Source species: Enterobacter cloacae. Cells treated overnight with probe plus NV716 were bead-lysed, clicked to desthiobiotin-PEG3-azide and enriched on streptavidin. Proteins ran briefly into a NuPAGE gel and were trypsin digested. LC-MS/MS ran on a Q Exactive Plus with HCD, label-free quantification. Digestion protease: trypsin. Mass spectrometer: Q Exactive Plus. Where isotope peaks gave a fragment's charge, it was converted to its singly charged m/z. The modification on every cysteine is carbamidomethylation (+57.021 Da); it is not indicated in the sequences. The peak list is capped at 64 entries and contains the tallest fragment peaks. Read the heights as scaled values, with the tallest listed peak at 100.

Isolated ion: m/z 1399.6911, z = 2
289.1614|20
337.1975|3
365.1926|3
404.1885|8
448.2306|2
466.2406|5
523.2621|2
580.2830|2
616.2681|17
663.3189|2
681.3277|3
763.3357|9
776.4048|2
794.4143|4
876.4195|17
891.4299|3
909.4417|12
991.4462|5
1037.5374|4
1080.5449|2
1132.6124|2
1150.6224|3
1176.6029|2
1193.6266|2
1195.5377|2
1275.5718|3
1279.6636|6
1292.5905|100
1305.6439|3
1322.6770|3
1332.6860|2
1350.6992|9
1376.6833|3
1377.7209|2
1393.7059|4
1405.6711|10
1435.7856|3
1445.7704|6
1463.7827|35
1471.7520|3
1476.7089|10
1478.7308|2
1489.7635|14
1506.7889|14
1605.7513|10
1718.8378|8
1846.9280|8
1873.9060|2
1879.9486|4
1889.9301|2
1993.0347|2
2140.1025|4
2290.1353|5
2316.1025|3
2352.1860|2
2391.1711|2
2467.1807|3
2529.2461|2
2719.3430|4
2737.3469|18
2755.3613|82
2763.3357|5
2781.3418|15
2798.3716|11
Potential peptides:
* GLGHTGGTLDK[+43.0058]LEAIPGFDIFPDDNR: high
Modifications: carbamylation on K11; Molecular formula: C123H188N34O41; Error: +0.2 ppm; Matched intensity: 58%; Bond coverage: 19 of 25; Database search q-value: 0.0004; Observed mass: 2797.368 Da; Residues whose order the peaks leave open: G1-H4, G17-F18, P22-D23, N25-R26
Annotated peaks:
289.1614|20 (y2)
337.1975|3 (a4)
365.1926|3 (b4)
404.1885|8 (y3)
448.2306|2 (b5-H2O)
466.2406|5 (b5)
523.2621|2 (b6)
580.2830|2 (b7)
616.2681|17 (y5)
663.3189|2 (b8-H2O)
681.3277|3 (b8)
763.3357|9 (y6)
776.4048|2 (b9-H2O)
794.4143|4 (b9)
876.4195|17 (y7)
891.4299|3 (b10-H2O)
909.4417|12 (b10)
991.4462|5 (y8)
1037.5374|4 (unassigned)
1080.5449|2 (b11)
1132.6124|2 (unassigned)
1150.6224|3 (unassigned)
1176.6029|2 (b12-NH3)
1193.6266|2 (b12)
1195.5377|2 (y10)
1275.5718|3 (y11-NH3)
1279.6636|6 (unassigned)
1292.5905|100 (y11)
1305.6439|3 (b13-NH3)
1322.6770|3 (b13)
1332.6860|2 (unassigned)
1350.6992|9 (unassigned)
1376.6833|3 (b14-NH3)
1377.7209|2 (unassigned)
1393.7059|4 (b14)
1405.6711|10 (y12)
1435.7856|3 (unassigned)
1445.7704|6 (unassigned)
1463.7827|35 (unassigned)
1471.7520|3 (unassigned)
1476.7089|10 (y13)
1478.7308|2 (unassigned)
1489.7635|14 (b15-NH3)
1506.7889|14 (b15)
1605.7513|10 (y14)
1718.8378|8 (y15)
1846.9280|8 (unassigned)
1873.9060|2 (unassigned)
1879.9486|4 (unassigned)
1889.9301|2 (y16)
1993.0347|2 (unassigned)
2140.1025|4 (unassigned)
2290.1353|5 (unassigned)
2316.1025|3 (y21-NH3)
2352.1860|2 (unassigned)
2391.1711|2 (unassigned)
2467.1807|3 (unassigned)
2529.2461|2 (unassigned)
2719.3430|4 (unassigned)
2737.3469|18 (unassigned)
2755.3613|82 (unassigned)
2763.3357|5 (unassigned)
2781.3418|15 (unassigned)
2798.3716|11 (parent)